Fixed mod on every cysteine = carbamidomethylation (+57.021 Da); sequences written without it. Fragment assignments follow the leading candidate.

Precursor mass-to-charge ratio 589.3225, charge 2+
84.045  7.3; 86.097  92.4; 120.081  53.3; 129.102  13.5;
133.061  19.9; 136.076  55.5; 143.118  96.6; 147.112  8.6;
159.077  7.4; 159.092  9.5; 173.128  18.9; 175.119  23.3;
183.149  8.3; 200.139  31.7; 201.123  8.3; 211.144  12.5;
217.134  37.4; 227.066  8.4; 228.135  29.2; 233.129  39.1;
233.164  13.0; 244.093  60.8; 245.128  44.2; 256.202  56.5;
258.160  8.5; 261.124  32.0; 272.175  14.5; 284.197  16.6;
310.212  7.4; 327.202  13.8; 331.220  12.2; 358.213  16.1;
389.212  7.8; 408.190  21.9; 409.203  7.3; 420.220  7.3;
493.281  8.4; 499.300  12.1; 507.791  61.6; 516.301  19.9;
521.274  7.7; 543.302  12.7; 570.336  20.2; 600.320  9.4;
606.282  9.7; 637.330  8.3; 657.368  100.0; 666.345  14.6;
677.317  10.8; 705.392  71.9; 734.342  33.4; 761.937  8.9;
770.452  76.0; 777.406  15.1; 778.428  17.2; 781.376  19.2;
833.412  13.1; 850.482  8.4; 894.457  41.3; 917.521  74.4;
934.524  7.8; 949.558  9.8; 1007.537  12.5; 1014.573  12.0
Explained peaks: y6 657.368, immonium L/I 86.097, y7 770.452, y8 917.521, y9++ 507.791, immonium Y 136.076, immonium F 120.081, int(PF) 245.128, a2 233.129, int(PF-CO) 217.134, b2 261.124, int(NI-CO) 200.139, int(NI) 228.135, y1 175.119, b3 408.190, y5 570.336, int(LS-CO) 173.128, int(PFL) 358.213, y2 272.175, int(IP) 211.144, y4 499.300, y9 1014.573, a4 493.281, int(LS) 201.123, int(IP-CO) 183.149, b4 521.274, int(SA) 159.077
Ranking: {"YPFLSANIPR": 0.99}
Chemical formula: C56H84N14O14 | Calculated mass: 1176.6291 Da | Mass error: +1.1 ppm | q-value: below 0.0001

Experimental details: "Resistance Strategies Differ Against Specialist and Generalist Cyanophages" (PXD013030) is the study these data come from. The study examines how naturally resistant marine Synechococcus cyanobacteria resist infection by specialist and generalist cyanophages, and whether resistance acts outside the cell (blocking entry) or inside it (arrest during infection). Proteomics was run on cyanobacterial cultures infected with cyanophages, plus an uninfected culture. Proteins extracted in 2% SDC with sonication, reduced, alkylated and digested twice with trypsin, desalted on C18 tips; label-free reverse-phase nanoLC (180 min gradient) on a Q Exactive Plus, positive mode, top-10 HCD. Recorded for this sample: organism: Synechococcus; treatment: cyanophage infection. Protease for the digest: trypsin. Fragmented by HCD.